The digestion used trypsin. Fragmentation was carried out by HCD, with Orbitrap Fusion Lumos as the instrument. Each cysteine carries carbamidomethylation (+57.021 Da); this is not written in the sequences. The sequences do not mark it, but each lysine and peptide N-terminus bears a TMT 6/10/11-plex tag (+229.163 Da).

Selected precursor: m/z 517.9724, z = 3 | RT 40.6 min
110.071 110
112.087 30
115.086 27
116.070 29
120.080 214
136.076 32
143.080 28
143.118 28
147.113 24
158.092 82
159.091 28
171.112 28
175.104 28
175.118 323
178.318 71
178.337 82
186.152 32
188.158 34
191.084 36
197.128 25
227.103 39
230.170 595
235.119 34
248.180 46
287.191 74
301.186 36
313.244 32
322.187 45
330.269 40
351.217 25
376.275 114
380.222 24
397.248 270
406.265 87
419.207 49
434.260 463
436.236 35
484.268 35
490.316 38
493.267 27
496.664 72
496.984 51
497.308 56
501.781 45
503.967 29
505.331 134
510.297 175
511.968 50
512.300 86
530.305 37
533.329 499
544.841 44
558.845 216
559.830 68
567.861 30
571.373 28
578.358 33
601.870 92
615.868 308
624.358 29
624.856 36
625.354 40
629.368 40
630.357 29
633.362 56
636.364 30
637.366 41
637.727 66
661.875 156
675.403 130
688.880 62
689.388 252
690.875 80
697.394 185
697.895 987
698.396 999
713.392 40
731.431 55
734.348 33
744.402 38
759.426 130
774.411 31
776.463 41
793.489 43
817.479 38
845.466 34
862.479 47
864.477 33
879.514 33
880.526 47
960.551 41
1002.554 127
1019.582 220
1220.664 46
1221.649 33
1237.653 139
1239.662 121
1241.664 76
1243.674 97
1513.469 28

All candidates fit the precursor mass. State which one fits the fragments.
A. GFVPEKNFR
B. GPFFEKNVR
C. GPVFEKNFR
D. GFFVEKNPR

A; GFVPEKNFR. Series b and y, matched ions: 14 for A, 4 for B, 11 for C and 6 for D.

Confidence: 0.99
Peak labels:
112.087  Imm-R-NH3
120.080  Imm-F
158.092  y1-NH3
175.118  y1
197.128  int. VP
227.103  int. PE
230.170  tag ion
287.191  b1
322.187  y2
397.248  y4(2+)
406.265  a2
419.207  y3-NH3
434.260  b2
501.781  y6-NH3(2+)
505.331  a3
510.297  y6(2+)
511.968  prec-H2O(3+)
512.300  prec-NH3(3+)
533.329  b3
558.845  b6(2+)
559.830  y7(2+)
615.868  b7(2+)
624.358  y8-H2O(2+)
624.856  y8-NH3(2+)
625.354  y8-NH3(2+) M+1
633.362  y8(2+)
731.431  a5
759.426  b5
776.463  y4-NH3
793.489  y4
845.466  int. PEKNF
1002.554  y6-NH3
1019.582  y6